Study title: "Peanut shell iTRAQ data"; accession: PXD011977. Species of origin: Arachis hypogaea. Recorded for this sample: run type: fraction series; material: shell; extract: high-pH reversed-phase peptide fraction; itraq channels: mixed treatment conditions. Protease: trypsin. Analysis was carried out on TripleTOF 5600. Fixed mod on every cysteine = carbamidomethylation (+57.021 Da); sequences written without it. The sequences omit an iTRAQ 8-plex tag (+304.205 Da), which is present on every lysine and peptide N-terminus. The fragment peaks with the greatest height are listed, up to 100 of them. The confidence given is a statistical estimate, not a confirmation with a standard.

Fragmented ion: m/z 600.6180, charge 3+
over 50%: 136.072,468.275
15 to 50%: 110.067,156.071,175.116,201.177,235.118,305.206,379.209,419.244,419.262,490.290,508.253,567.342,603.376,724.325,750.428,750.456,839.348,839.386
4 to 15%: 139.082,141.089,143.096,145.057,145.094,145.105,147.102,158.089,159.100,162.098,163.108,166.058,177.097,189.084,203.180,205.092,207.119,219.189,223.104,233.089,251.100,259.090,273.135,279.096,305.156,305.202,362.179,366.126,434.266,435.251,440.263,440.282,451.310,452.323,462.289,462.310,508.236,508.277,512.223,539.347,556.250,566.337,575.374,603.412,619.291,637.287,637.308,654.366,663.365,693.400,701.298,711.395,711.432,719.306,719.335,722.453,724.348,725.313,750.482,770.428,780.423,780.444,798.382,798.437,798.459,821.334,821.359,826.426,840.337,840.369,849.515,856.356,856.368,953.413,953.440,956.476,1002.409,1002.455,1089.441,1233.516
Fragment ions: y1 (175.116), y3 (379.209), y4 (508.253), y5 (637.287), y6 (724.325), y7 (839.348), y8 (1002.409), y9 (1089.441), y11 (1233.516), b1 (468.275), b2 (567.342), b3 (654.366), b4 (711.395), b5 (798.437), y1-NH3 (158.089), y2-NH3 (305.156), y3-NH3 (362.179), y5-H2O (619.291), y7-H2O (821.334), b4-H2O (693.400), b5-H2O (780.423), a1 (440.282), a2 (539.347), a5 (770.428), int. SYD (366.126)
Best match: YVSGSYDSEEGFR - 99%
PTMs: only the fixed ones
Precursor mass error: +0.3 ppm
Matched intensity: 32%
Bond coverage: 11 of 12
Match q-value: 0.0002
Order taken from the database: G11-F12